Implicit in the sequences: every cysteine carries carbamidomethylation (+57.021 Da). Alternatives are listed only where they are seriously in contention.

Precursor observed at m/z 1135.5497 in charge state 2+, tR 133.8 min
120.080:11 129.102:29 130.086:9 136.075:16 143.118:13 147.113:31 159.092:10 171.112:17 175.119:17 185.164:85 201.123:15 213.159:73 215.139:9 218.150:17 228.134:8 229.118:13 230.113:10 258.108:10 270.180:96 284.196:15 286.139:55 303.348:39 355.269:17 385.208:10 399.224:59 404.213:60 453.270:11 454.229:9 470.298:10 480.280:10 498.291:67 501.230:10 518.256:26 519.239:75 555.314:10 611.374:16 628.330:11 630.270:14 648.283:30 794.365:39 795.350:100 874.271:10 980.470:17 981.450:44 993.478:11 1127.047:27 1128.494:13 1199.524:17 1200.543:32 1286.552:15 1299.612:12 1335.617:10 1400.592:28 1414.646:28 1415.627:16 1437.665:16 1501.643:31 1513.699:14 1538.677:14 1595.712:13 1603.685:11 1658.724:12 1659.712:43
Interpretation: VLGIDLGTTNSAM[Oxidation]SVFEN[Deamidated]GEAK [98%]
PTMs: oxidation on M13 and deamidation on N18; Chemical formula: C96H156N24O37S; Calculated mass: 2269.0784 Da; Precursor mass error: +2.8 ppm; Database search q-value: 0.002; Precursor neutral mass: 2269.085 Da
Ion assignments: 120.08 immonium F, 129.10 y1-H2O, 130.09 y1-NH3, 143.12 int LG-CO, 147.11 y1, 171.11 int LG, 185.16 a2, 201.12 y2-NH3, 213.16 b2, 218.15 y2, 229.12 int ID, 258.11 int GEA, 270.18 b3, 284.20 int LGI, 286.14 int GID, 399.22 int LGID, 404.21 y4, 470.30 a5, 480.28 b5-H2O, 498.29 b5, 501.23 y5-H2O, 519.24 y5, 611.37 b6, 630.27 y6-H2O, 648.28 y6, 795.35 y7, 981.45 y9, 1128.49 y10, 1199.52 y11, 1286.55 y12, 1400.59 y13, 1501.64 y14, 1595.71 y16-CH4SO, 1659.71 y16

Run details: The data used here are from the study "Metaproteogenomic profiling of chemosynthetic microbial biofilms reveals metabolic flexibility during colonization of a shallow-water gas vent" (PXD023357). The peptides come from proteins digested with trypsin.